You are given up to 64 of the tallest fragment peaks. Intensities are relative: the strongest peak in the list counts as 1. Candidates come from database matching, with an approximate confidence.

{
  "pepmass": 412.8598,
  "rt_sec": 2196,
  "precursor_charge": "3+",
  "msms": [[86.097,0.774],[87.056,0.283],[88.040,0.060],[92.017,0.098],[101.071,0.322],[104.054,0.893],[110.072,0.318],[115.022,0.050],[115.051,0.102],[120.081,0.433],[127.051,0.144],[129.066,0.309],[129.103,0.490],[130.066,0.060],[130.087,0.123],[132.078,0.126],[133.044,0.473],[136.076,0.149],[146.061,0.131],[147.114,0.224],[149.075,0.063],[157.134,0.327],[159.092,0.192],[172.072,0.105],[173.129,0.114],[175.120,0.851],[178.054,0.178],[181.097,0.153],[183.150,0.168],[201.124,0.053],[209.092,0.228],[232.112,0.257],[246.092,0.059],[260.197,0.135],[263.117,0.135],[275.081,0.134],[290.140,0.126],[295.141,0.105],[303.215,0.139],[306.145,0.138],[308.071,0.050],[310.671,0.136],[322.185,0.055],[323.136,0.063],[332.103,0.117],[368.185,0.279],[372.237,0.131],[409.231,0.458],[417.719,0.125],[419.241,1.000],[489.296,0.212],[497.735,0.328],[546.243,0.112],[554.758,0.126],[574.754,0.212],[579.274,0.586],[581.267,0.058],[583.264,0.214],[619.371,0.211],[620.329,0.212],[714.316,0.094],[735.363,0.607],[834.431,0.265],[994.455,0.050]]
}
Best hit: AGNC[Carbamidomethyl]VDMWKR
Reliability: confident, 99%
Lower-ranked matches: nothing close
Molecular formula: C51H81N17O15S2
Source protein: Transcription factor SPT20 homolog (SUPT20H, Q8NEM7)
Position in protein: 286-295
Measured neutral mass: 1235.558 Da
Order not shown by the fragments: none
Matched peaks:
mz,ion
87.056,immonium N
88.040,immonium D
101.071,a_2+
104.054,immonium M
129.066,b_2+
133.044,immonium C(cam)
159.092,immonium W
175.120,y_1+
303.215,y_2+
310.671,y_4++
332.103,int(GNC[Carbamidomethyl])
368.185,y_5++
417.719,y_6++
489.296,y_3+
497.735,y_7++
546.243,y_8-NH3++
554.758,y_8++
574.754,y_9-NH3++
583.264,y_9++
735.363,y_5+
834.431,y_6+
994.455,y_7+

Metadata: The sample was obtained from Homo sapiens. Conditions of this sample: treatment: SP1 motif DNA; method: label-free; reduction/alkylation: DTT and iodoacetamide. Proteins were digested with trypsin. Acquired with HCD fragmentation.